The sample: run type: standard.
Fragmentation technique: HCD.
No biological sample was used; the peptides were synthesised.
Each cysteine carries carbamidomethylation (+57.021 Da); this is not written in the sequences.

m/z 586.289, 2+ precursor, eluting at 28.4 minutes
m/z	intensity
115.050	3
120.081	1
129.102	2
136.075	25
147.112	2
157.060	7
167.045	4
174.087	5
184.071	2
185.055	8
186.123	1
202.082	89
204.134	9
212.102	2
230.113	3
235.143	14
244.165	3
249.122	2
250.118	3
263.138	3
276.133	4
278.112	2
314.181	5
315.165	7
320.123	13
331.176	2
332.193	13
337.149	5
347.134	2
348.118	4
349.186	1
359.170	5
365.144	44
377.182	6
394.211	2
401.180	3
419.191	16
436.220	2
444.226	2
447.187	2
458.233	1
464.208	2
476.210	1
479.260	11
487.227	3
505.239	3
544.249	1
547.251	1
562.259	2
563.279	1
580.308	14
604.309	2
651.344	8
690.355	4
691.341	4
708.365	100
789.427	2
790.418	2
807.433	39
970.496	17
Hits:
#1 SNYVGATFQGK | 99%
Share of listed intensity explained: 86%; Cleavages seen: 9 of 10; Precursor neutral mass: 1170.563 Da; Order taken from the database: S1-N2
Explained peaks:
120.081  immonium F
129.102  y1-18
136.075  immonium Y
147.112  y1
174.087  a2
184.071  b2-18
185.055  b2-17
186.123  y2-18
202.082  b2
204.134  y2
212.102  internal GAT-18
230.113  internal GAT
235.143  internal YV-28
249.122  internal TF
250.118  internal NY-28
263.138  internal YV
276.133  internal FQ
278.112  internal NY
314.181  y3-18
315.165  y3-17
332.193  y3
337.149  a3
347.134  b3-18
348.118  b3-17
365.144  b3
377.182  internal NYV
436.220  a4
447.187  b4-17
464.208  b4
479.260  y4
563.279  y5-17
580.308  y5
651.344  y6
690.355  y7-18
691.341  y7-17
708.365  y7
789.427  y8-18
807.433  y8
970.496  y9